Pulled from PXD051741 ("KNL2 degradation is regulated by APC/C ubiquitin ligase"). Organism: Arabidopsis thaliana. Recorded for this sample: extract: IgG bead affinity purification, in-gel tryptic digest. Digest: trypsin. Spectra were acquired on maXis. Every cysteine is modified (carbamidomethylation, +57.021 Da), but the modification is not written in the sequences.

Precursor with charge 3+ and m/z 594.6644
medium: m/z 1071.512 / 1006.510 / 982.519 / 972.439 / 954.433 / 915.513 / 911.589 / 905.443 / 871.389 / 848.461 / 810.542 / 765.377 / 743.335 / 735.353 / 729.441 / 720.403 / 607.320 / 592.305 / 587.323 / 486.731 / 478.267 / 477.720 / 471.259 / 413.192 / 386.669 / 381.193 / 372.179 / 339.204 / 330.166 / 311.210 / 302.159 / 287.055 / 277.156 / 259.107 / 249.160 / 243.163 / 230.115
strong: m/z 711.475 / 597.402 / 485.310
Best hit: LSHEEFQTVILPAAVK
Match confidence: strong
Bond coverage: 5 of 15
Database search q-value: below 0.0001
Neutral mass: 1780.971 Da
Order not fixed by the main ion series: L1-F6, P12-K16
Fragment ions:
ion	m/z
int. PAAV	339.204
b8-H2O++	477.720
y5	485.310
b8++	486.731
y7	711.475
b6	743.335
y8	810.542
b7	871.389
y9	911.589
b8-H2O	954.433
b8	972.439
b9	1071.512